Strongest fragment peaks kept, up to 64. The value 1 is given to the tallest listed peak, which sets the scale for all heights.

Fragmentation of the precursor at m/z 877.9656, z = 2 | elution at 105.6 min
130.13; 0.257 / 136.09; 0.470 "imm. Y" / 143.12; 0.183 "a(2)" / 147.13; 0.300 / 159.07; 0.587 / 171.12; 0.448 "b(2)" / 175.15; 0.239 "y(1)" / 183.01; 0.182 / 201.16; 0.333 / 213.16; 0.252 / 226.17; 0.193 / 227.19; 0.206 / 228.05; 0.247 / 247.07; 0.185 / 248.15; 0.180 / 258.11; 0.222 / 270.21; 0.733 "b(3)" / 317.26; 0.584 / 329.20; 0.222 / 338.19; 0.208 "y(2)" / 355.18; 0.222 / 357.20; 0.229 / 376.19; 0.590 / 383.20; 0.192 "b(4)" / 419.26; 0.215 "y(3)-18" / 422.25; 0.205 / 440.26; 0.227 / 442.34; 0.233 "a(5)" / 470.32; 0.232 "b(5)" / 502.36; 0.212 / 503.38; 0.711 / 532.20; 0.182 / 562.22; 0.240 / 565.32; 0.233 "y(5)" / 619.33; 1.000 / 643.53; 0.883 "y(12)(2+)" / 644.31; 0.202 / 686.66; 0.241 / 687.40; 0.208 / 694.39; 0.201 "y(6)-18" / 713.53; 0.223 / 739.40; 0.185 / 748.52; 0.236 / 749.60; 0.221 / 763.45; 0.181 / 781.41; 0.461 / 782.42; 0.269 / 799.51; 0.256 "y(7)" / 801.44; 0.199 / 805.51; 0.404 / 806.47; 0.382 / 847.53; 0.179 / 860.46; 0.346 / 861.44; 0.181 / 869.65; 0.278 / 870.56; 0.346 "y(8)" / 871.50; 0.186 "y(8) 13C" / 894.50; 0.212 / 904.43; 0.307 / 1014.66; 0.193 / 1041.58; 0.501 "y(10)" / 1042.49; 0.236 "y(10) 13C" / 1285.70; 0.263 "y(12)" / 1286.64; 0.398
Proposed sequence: GLVLSPFGNASFAGVYR (near certain)
Modified residues: none
Molecular formula: C82H123N21O22
Theoretical neutral mass: 1753.9152 Da
Error: +0.8 ppm
Share of listed intensity explained: 32%
Bonds covered: 10 of 16
Precursor neutral mass: 1753.917 Da
Stretches of unproven order: G1-L2, P6-F7, G8-N9, S11-F12, A13-V15

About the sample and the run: Enzyme used for proteolysis: trypsin. Instrument = Orbitrap Fusion; fragmentation = HCD. Fragment m/z values are accurate only to about 0.5.